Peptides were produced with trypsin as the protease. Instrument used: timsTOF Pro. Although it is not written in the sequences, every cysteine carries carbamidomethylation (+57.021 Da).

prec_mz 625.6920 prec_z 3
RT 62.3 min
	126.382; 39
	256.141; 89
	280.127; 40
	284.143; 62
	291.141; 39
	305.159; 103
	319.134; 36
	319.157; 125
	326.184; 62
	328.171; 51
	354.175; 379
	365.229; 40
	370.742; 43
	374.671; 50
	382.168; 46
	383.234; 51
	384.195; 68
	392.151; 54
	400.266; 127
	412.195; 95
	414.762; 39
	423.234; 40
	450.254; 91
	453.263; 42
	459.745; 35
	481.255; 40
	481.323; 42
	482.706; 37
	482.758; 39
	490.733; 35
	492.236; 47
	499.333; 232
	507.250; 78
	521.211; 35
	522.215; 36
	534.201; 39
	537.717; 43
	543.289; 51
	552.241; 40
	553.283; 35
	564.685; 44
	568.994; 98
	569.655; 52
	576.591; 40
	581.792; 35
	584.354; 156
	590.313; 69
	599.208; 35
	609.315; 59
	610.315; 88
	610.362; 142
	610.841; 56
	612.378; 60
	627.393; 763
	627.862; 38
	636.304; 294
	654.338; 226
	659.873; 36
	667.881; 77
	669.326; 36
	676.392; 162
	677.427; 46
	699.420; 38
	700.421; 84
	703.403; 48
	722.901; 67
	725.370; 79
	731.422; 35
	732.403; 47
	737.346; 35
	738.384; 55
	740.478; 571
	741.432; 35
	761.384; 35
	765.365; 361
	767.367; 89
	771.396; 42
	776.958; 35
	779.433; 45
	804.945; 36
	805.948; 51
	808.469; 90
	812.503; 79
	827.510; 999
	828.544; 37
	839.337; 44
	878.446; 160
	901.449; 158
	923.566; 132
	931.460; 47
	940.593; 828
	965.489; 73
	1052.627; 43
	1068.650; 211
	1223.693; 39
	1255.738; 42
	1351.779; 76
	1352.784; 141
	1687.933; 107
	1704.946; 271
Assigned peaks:
400.266 y3
499.333 y4
627.393 y5
740.478 y6
370.742 y6(2+)
827.510 y7
940.593 y8
1068.650 y9
627.862 y10(2+)
1351.779 y11
676.392 y11(2+)
1704.946 y15
383.234 y3-NH3
481.323 y4-H2O
610.362 y5-NH3
923.566 y8-NH3
667.881 y11-NH3(2+)
731.422 y12-H2O(2+)
1687.933 y15-NH3
507.250 b6-NH3
354.175 int PGAQ
412.195 int QPW
Top hit: AVPGAQPWQLSLQVRPK
P(correct): 0.98
PTMs: none | Theoretical neutral mass: 1874.0527 Da | Precursor error: +0.8 ppm | Matched intensity: 51% | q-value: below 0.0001 | Observed mass: 1874.054 Da | Order not fixed by the main ion series: A1-V2, P3-Q6, R15-K17